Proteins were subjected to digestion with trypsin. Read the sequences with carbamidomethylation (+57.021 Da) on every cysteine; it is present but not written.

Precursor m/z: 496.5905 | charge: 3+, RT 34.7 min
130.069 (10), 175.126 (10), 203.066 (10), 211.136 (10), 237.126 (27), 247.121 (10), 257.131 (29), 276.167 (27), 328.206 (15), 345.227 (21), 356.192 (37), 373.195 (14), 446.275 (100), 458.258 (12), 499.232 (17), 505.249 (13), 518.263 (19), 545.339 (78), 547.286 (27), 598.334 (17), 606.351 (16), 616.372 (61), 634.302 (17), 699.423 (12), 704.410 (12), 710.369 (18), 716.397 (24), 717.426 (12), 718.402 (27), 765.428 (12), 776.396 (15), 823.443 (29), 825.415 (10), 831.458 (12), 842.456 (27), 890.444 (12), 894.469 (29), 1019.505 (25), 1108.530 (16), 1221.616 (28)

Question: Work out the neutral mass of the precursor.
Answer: It comes to 1486.750 Da, via (m/z − 1.00728) × 3.

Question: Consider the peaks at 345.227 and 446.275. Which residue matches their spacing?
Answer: For a gap of 101.048, the match is threonine (T), with residue mass 101.048.

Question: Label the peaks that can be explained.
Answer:
446.275,y_4
545.339,y_5
616.372,y_6
356.192,b_4
1019.505,y_9
345.227,y_3
776.396,y_7
890.444,y_8

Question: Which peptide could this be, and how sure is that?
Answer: GAQVIENCAVTGIR
Posterior probability: 99%
Lower-ranked matches: -

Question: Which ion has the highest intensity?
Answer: That peak, m/z 446.275, is y_4: the last 4 residues (TGIR), charge 1+.